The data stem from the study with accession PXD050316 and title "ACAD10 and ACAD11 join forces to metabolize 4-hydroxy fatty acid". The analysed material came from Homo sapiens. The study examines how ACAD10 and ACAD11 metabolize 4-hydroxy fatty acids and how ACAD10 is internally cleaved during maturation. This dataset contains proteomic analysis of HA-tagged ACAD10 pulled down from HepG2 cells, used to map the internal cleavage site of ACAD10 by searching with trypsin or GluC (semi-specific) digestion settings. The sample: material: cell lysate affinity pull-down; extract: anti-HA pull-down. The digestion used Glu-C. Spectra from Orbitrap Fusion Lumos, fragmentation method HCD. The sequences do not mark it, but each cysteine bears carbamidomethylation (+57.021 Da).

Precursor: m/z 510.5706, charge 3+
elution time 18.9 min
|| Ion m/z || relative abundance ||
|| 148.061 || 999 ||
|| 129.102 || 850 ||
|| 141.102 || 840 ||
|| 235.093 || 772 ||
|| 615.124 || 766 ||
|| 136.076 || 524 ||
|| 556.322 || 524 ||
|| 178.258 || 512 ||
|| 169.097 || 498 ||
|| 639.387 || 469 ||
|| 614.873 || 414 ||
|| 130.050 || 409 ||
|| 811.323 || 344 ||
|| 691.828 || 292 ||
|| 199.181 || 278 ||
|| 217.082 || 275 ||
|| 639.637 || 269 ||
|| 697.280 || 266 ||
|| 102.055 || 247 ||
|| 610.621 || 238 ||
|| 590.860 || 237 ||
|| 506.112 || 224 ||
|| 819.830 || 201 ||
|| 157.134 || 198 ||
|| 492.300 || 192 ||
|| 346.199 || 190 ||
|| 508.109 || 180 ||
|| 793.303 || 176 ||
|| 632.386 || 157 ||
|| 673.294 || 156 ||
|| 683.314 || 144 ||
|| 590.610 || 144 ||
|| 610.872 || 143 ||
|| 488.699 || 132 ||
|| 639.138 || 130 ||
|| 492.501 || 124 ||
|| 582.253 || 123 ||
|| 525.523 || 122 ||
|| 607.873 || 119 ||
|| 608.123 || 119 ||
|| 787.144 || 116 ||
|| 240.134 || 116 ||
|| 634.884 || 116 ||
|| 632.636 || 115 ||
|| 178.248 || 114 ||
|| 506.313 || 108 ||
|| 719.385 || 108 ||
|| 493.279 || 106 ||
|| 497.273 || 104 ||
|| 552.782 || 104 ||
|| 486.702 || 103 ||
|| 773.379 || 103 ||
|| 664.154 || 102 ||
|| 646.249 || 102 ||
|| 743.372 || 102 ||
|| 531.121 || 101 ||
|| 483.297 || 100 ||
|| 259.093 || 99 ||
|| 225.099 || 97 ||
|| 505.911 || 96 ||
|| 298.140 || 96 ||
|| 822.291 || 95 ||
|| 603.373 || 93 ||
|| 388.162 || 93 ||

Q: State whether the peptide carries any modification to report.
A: No modifications to list.

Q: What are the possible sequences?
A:
* AIRTNYNDRYDE (near certain, 99%)

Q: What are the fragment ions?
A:
imm E	102.055
y1-H2O	130.050
imm Y	136.076
y1	148.061
a2	157.134
b9(2+)	552.782
b5	556.322
y4	582.253
y10(2+)	673.294
b11-NH3(2+)	683.314
b11(2+)	691.828
y5	697.280
b6	719.385
y6	811.323

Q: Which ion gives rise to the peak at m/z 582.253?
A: Ion: y4. m/z: 582.253. Corresponds to the last 4 residues (RYDE), charge 1+.

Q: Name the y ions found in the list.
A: y1, y4, y5, y6 and y10.

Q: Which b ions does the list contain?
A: b5, b6, b9 and b11.